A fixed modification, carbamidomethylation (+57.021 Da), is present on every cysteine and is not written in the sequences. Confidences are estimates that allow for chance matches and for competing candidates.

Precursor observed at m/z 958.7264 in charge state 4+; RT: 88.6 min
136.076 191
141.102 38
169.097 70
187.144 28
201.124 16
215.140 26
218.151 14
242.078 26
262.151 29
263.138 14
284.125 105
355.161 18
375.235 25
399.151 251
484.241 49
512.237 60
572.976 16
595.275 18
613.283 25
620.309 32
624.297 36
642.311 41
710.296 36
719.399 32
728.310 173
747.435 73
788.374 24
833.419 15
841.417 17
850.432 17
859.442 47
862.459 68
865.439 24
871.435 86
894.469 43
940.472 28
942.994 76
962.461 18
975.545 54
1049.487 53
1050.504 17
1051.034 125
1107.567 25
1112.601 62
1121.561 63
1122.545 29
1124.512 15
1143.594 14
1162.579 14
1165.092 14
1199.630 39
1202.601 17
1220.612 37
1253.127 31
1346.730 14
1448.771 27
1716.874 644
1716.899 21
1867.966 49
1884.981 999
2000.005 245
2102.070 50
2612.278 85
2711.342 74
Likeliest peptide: N(deam)GSITSVQAVYVPADDLTDPAPATTFSHLDATTVLSR
Est. probability: 95%
Lower-ranked matches: none found
Mods: deamidation on N1
Elemental formula: C167H263N43O60
Intensity explained: 70%
Precursor neutral mass: 3830.876 Da
Residues the ladder does not order: N1-Q8, A9-Y11, P13-D15, P22-F26, A31-V34, S36-R37
Peak annotations:
136.076 191 imm(Y)
141.102 38 int PA-CO
169.097 70 int PA
187.144 28 int IT-CO
201.124 16 int SI
215.140 26 int IT
218.151 14 n/a
242.078 26 b3-H2O
262.151 29 y2
263.138 14 int VY
284.125 105 int PAD
355.161 18 b4-H2O
375.235 25 y3
399.151 251 int PADD
484.241 49 n/a
512.237 60 int PADDL
572.976 16 y16³⁺
595.275 18 n/a
613.283 25 int PADDLT
620.309 32 n/a
624.297 36 n/a
642.311 41 b7-H2O
710.296 36 n/a
719.399 32 n/a
728.310 173 n/a
747.435 73 y7
788.374 24 b8
833.419 15 n/a
841.417 17 b9-H2O
850.432 17 y16-NH3²⁺
859.442 47 n/a
862.459 68 y8
865.439 24 n/a
871.435 86 y25³⁺
894.469 43 y17²⁺
940.472 28 b10-H2O
942.994 76 y18²⁺
962.461 18 n/a
975.545 54 y9
1049.487 53 n/a
1050.504 17 n/a
1051.034 125 y20²⁺
1107.567 25 y21²⁺
1112.601 62 y10
1121.561 63 b11
1122.545 29 n/a
1124.512 15 n/a
1143.594 14 n/a
1162.579 14 n/a
1165.092 14 y22²⁺
1199.630 39 y11
1202.601 17 b12-H2O
1220.612 37 b12
1253.127 31 n/a
1346.730 14 n/a
1448.771 27 n/a
1716.874 644 n/a
1716.899 21 y16
1867.966 49 y18-NH3
1884.981 999 y18
2000.005 245 y19
2102.070 50 n/a
2612.278 85 y25
2711.342 74 y26

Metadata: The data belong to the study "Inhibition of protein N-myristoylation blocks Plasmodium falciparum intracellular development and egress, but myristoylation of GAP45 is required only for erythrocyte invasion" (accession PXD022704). This sample is of Plasmodium falciparum 3D7 origin. Saponin-lysed parasites; YnMyr-labelled proteins clicked to AzTB biotin, neutravidin-enriched, reduced, alkylated, on-bead trypsin digested, StageTip desalted; nanoLC C18 50 cm, Q Exactive DDA HCD, label-free quantification. The sample: strain: 3D7; material: schizont-stage parasites (saponin-lysed infected erythrocytes); treatment: vehicle (DMSO); time: 11 hours labelling, 34 to 45 hours post-invasion; medium: RPMI 1640 with Albumax II; extract: YnMyr-labelled proteins, neutravidin enriched. Digestion enzyme: trypsin. The peptides were measured on Q Exactive.